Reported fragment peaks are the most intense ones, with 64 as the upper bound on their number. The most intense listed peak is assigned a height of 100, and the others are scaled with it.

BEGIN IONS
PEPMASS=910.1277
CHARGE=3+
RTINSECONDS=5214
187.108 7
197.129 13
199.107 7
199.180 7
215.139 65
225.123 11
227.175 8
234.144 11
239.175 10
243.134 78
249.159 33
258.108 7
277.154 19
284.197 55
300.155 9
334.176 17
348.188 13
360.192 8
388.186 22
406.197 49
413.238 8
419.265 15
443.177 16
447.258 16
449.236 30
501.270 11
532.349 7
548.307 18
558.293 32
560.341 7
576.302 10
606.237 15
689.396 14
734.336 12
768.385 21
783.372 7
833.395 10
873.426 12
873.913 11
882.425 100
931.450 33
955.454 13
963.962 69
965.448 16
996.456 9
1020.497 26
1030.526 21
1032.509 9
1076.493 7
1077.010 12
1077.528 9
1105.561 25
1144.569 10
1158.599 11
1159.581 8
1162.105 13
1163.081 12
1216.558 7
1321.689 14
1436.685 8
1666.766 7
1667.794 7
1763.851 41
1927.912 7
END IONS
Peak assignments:
| m/z | ion |
|---|---|
| 234.144 | y2 |
| 348.188 | y3 |
| 449.236 | y4 |
| 225.123 | y4++ |
| 548.307 | y5 |
| 768.385 | y7 |
| 931.450 | y8 |
| 1030.526 | y9 |
| 1158.599 | y10 |
| 1321.689 | y11 |
| 1436.685 | y12 |
| 783.372 | y13++ |
| 1666.766 | y14 |
| 1763.851 | y15 |
| 882.425 | y15++ |
| 963.962 | y16++ |
| 1020.497 | y17++ |
| 1105.561 | y19++ |
| 1162.105 | y20++ |
| 243.134 | b2 |
| 406.197 | b3 |
| 576.302 | b5 |
| 689.396 | b6 |
| 873.426 | y15-H2O++ |
| 873.913 | y15-NH3++ |
| 955.454 | y16-NH3++ |
| 388.186 | b3-H2O |
| 501.270 | b4-H2O |
| 558.293 | b5-H2O |
| 215.139 | a2 |
| 199.107 | internal-PT |
| 199.180 | internal-LL-CO |
| 227.175 | internal-LL |
| 249.159 | internal-LY-CO |
| 277.154 | internal-LY |
| 284.197 | internal-LGL |
| 334.176 | internal-YLG |
| 443.177 | internal-PTED |
| 447.258 | internal-LYLG |
| 606.237 | internal-PTEDY |
| 734.336 | internal-PTEDYK |
Interpretation: ELYLGLLYPTEDYKVYGYVTNSK, secure, 99%
Modified residues: none
Calculated mass: 2727.3684 Da
Precursor error: -2.6 ppm
Explained intensity: 82%
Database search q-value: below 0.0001
Source protein: Trafficking protein particle complex subunit 2-like protein (TRAPPC2L, Q9UL33)
Organism: Homo sapiens
Observed mass: 2727.361 Da
Residues whose order the peaks leave open: E1-L2, G17-Y18, S22-K23

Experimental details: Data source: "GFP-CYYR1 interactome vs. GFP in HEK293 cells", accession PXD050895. Species of origin: Homo sapiens. Sample conditions: strain: HEK293; material: cell lysate; extract: GFP-Trap affinity pull-down. Protease for the digest: trypsin. MS/MS on Q Exactive HF-X, fragmentation by HCD.